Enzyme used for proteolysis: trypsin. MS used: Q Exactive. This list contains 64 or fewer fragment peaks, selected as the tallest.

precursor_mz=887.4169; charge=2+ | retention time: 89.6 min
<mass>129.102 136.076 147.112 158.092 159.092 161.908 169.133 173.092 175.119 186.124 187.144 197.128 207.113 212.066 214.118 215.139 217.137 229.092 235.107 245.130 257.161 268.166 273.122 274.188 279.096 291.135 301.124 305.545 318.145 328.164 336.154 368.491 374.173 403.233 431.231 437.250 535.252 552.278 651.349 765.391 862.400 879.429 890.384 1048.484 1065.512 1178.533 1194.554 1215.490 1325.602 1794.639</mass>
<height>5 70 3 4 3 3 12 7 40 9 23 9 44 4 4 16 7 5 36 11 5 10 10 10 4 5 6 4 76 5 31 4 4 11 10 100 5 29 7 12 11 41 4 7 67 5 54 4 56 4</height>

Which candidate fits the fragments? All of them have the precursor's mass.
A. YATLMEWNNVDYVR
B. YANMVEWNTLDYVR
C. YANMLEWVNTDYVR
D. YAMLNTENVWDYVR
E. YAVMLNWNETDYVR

Which one? A, YATLMEWNNVDYVR. Matched b and y ions by option: 12 for A, 5 for B, 5 for C, 5 for D and 5 for E.

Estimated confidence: almost certain
Annotation: Imm-Y (136.076); y1-NH3 (158.092); Imm-W (159.092); internal AT (173.092); y1 (175.119); internal NV-CO (186.124); internal TL-CO (187.144); internal TL-H2O (197.128); a2 (207.113); internal NV (214.118); internal TL (215.139); internal LM-CO (217.137); internal NN (229.092); b2 (235.107); internal LM (245.130); y2-NH3 (257.161); y2 (274.188); internal DY (279.096); b3-H2O (318.145); internal NNV (328.164); b3 (336.154); internal LME (374.173); b4-H2O (431.231); y3 (437.250); y4-NH3 (535.252); y4 (552.278); y5 (651.349); y6 (765.391); y7-NH3 (862.400); y7 (879.429); y8-NH3 (1048.484); y8 (1065.512); y9 (1194.554); y10 (1325.602)